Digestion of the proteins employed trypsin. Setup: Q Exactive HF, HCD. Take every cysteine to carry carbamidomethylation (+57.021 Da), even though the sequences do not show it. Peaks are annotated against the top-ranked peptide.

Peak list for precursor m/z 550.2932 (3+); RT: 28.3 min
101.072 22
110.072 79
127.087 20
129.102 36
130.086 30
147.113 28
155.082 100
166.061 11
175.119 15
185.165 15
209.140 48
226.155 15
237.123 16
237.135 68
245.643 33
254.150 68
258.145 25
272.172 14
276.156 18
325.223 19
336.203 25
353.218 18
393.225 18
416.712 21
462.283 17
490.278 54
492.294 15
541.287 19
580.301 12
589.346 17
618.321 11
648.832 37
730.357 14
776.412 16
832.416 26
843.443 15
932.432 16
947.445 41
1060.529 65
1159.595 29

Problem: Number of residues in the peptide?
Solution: Residues: 15.

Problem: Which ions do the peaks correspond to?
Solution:
147.113,y1 +K
276.156,y2 +E
618.321,y5 +RGE
832.416,y7 +VD
416.712,y7(2+)
947.445,y8 +D
1060.529,y9 +I
1159.595,y10 +V
580.301,y10(2+)
648.832,y11(2+) +H
776.412,y14(2+) +GVV
155.082,b2 +PG
254.150,b3 +V
353.218,b4 +V
490.278,b5 +H
245.643,b5(2+)
589.346,b6 +V
129.102,y1-H2O
130.086,y1-NH3
258.145,y2-H2O
127.087,a2
226.155,a3
325.223,a4
462.283,a5
209.140,VH-CO internal
237.135,VH internal
336.203,VVH internal
393.225,GVVH internal
110.072,imm(H)

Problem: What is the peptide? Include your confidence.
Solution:
1) PGVVHVIDVDRGEEK	almost certain

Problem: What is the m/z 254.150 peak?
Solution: m/z 254.150 is identified as b3, representing the first 3 residues (PGV), charge 1+.

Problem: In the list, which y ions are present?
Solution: y1, y2, y5, y7, y8, y9, y10, y11 and y14.